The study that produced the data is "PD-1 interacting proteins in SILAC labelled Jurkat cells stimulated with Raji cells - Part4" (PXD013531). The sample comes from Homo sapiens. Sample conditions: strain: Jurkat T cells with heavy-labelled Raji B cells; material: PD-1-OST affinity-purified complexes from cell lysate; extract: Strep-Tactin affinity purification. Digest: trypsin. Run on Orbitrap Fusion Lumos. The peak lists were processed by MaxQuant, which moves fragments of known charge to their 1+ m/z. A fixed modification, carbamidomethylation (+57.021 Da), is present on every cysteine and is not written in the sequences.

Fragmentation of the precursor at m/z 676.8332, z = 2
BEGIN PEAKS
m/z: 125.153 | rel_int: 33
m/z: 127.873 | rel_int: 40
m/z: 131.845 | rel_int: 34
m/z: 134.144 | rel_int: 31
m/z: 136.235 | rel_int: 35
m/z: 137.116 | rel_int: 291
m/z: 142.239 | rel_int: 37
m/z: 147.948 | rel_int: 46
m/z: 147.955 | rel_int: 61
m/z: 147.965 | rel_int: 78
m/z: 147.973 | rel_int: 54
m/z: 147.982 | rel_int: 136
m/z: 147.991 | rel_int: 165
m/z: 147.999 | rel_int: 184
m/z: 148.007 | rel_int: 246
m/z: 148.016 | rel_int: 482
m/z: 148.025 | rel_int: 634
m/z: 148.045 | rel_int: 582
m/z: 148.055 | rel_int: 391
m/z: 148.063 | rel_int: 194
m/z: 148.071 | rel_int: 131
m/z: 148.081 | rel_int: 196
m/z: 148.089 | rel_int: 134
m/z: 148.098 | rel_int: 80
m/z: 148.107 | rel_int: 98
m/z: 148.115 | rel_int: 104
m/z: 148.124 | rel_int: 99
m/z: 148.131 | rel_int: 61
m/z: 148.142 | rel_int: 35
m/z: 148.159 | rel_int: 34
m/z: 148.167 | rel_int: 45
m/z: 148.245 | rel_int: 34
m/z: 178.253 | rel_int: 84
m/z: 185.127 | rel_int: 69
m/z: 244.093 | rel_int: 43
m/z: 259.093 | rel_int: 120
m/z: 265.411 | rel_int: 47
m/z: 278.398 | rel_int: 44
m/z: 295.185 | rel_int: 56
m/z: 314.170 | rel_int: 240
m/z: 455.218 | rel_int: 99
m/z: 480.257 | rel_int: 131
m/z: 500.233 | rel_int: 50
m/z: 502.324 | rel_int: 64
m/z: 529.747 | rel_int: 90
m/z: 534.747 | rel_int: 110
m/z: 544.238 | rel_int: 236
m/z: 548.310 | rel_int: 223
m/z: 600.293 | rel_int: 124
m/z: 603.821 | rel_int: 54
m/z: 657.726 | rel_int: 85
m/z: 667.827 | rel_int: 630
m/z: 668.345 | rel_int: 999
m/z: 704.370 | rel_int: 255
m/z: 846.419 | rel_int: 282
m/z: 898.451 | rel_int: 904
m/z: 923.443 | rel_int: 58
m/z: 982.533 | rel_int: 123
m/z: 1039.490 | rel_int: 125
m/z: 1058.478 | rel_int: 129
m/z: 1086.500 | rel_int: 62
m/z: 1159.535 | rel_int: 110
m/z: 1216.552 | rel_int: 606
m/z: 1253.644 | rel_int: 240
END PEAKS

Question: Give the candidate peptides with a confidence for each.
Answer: K[Label:13C(6)15N(2)]GTCPSTLGEER[Label:13C(6)15N(4)]
Confidence in the match: very strong, 99%
Alternatives: nothing close

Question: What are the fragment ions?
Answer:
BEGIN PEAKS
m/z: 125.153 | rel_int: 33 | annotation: ?
m/z: 127.873 | rel_int: 40 | annotation: ?
m/z: 131.845 | rel_int: 34 | annotation: ?
m/z: 134.144 | rel_int: 31 | annotation: ?
m/z: 136.235 | rel_int: 35 | annotation: ?
m/z: 137.116 | rel_int: 291 | annotation: ?
m/z: 142.239 | rel_int: 37 | annotation: ?
m/z: 147.948 | rel_int: 46 | annotation: ?
m/z: 147.955 | rel_int: 61 | annotation: ?
m/z: 147.965 | rel_int: 78 | annotation: ?
m/z: 147.973 | rel_int: 54 | annotation: ?
m/z: 147.982 | rel_int: 136 | annotation: ?
m/z: 147.991 | rel_int: 165 | annotation: ?
m/z: 147.999 | rel_int: 184 | annotation: ?
m/z: 148.007 | rel_int: 246 | annotation: ?
m/z: 148.016 | rel_int: 482 | annotation: ?
m/z: 148.025 | rel_int: 634 | annotation: ?
m/z: 148.045 | rel_int: 582 | annotation: ?
m/z: 148.055 | rel_int: 391 | annotation: ?
m/z: 148.063 | rel_int: 194 | annotation: ?
m/z: 148.071 | rel_int: 131 | annotation: ?
m/z: 148.081 | rel_int: 196 | annotation: ?
m/z: 148.089 | rel_int: 134 | annotation: ?
m/z: 148.098 | rel_int: 80 | annotation: ?
m/z: 148.107 | rel_int: 98 | annotation: ?
m/z: 148.115 | rel_int: 104 | annotation: ?
m/z: 148.124 | rel_int: 99 | annotation: ?
m/z: 148.131 | rel_int: 61 | annotation: ?
m/z: 148.142 | rel_int: 35 | annotation: ?
m/z: 148.159 | rel_int: 34 | annotation: ?
m/z: 148.167 | rel_int: 45 | annotation: ?
m/z: 148.245 | rel_int: 34 | annotation: ?
m/z: 178.253 | rel_int: 84 | annotation: ?
m/z: 185.127 | rel_int: 69 | annotation: y1
m/z: 244.093 | rel_int: 43 | annotation: ?
m/z: 259.093 | rel_int: 120 | annotation: ?
m/z: 265.411 | rel_int: 47 | annotation: ?
m/z: 278.398 | rel_int: 44 | annotation: ?
m/z: 295.185 | rel_int: 56 | annotation: b3
m/z: 314.170 | rel_int: 240 | annotation: y2
m/z: 455.218 | rel_int: 99 | annotation: b4
m/z: 480.257 | rel_int: 131 | annotation: ?
m/z: 500.233 | rel_int: 50 | annotation: y4
m/z: 502.324 | rel_int: 64 | annotation: ?
m/z: 529.747 | rel_int: 90 | annotation: y9^2
m/z: 534.747 | rel_int: 110 | annotation: ?
m/z: 544.238 | rel_int: 236 | annotation: ?
m/z: 548.310 | rel_int: 223 | annotation: ?
m/z: 600.293 | rel_int: 124 | annotation: ?
m/z: 603.821 | rel_int: 54 | annotation: ?
m/z: 657.726 | rel_int: 85 | annotation: ?
m/z: 667.827 | rel_int: 630 | annotation: precursor-H2O^2
m/z: 668.345 | rel_int: 999 | annotation: ?
m/z: 704.370 | rel_int: 255 | annotation: ?
m/z: 846.419 | rel_int: 282 | annotation: ?
m/z: 898.451 | rel_int: 904 | annotation: y8
m/z: 923.443 | rel_int: 58 | annotation: ?
m/z: 982.533 | rel_int: 123 | annotation: ?
m/z: 1039.490 | rel_int: 125 | annotation: b10
m/z: 1058.478 | rel_int: 129 | annotation: y9
m/z: 1086.500 | rel_int: 62 | annotation: ?
m/z: 1159.535 | rel_int: 110 | annotation: y10
m/z: 1216.552 | rel_int: 606 | annotation: y11
m/z: 1253.644 | rel_int: 240 | annotation: ?
END PEAKS